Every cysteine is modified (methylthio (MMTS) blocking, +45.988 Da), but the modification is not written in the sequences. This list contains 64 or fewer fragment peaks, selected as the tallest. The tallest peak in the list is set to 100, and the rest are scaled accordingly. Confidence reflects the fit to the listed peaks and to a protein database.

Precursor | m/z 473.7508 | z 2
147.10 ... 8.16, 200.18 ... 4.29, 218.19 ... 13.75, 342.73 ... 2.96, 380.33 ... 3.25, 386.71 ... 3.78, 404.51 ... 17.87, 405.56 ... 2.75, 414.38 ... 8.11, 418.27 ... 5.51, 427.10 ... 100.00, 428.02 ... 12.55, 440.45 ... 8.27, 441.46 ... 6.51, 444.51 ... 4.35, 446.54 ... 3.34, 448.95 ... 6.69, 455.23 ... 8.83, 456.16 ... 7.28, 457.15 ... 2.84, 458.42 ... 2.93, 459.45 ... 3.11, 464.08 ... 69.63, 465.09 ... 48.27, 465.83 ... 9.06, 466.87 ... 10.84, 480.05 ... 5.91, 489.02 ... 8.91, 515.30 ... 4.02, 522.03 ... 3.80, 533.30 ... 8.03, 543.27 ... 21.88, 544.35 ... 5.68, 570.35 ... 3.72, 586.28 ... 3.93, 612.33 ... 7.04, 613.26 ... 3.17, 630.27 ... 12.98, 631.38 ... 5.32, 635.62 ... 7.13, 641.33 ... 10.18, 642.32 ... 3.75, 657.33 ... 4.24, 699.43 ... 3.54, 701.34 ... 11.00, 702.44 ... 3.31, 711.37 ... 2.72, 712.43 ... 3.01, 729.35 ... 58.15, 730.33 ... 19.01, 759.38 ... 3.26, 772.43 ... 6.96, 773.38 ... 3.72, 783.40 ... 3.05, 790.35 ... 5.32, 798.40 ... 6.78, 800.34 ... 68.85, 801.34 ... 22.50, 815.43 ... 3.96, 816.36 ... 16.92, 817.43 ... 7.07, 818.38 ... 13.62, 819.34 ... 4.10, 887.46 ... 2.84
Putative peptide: RQEESVAK [very high, 99%]
Modifications: none | Molecular formula: C38H67N13O15 | Intensity explained: 38% | Backbone bonds with an ion: 6 of 7 | Neutral mass: 945.487 Da | Residues the ladder does not order: Q2-E3
Peak identities:
147.10 ... 8.16 y1, 200.18 ... 4.29 y2-H2O, 218.19 ... 13.75 y2, 342.73 ... 2.96 none, 380.33 ... 3.25 none, 386.71 ... 3.78 none, 404.51 ... 17.87 none, 405.56 ... 2.75 none, 414.38 ... 8.11 b3, 418.27 ... 5.51 none, 427.10 ... 100.00 none, 428.02 ... 12.55 none, 440.45 ... 8.27 none, 441.46 ... 6.51 none, 444.51 ... 4.35 none, 446.54 ... 3.34 none, 448.95 ... 6.69 none, 455.23 ... 8.83 none, 456.16 ... 7.28 none, 457.15 ... 2.84 none, 458.42 ... 2.93 none, 459.45 ... 3.11 none, 464.08 ... 69.63 none, 465.09 ... 48.27 none, 465.83 ... 9.06 none, 466.87 ... 10.84 none, 480.05 ... 5.91 none, 489.02 ... 8.91 none, 515.30 ... 4.02 none, 522.03 ... 3.80 none, 533.30 ... 8.03 y5, 543.27 ... 21.88 b4, 544.35 ... 5.68 b4 13C, 570.35 ... 3.72 none, 586.28 ... 3.93 none, 612.33 ... 7.04 b5-H2O, 613.26 ... 3.17 none, 630.27 ... 12.98 b5, 631.38 ... 5.32 b5 13C, 635.62 ... 7.13 none, 641.33 ... 10.18 none, 642.32 ... 3.75 none, 657.33 ... 4.24 none, 699.43 ... 3.54 none, 701.34 ... 11.00 a6, 702.44 ... 3.31 none, 711.37 ... 2.72 b6-H2O, 712.43 ... 3.01 b6-NH3, 729.35 ... 58.15 b6, 730.33 ... 19.01 b6 13C, 759.38 ... 3.26 none, 772.43 ... 6.96 none, 773.38 ... 3.72 none, 783.40 ... 3.05 b7-NH3, 790.35 ... 5.32 y7, 798.40 ... 6.78 none, 800.34 ... 68.85 b7, 801.34 ... 22.50 b7 13C, 815.43 ... 3.96 none, 816.36 ... 16.92 none, 817.43 ... 7.07 none, 818.38 ... 13.62 none, 819.34 ... 4.10 none, 887.46 ... 2.84 none

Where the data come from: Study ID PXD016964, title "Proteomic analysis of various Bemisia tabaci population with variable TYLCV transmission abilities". This sample is of Bemisia tabaci origin. Sample details: material: whole adult insects; medium: cotton seedlings. Protease for the digest: trypsin. Instrument used: LTQ Orbitrap Velos. The fragment scans are low resolution (about ±0.5 m/z).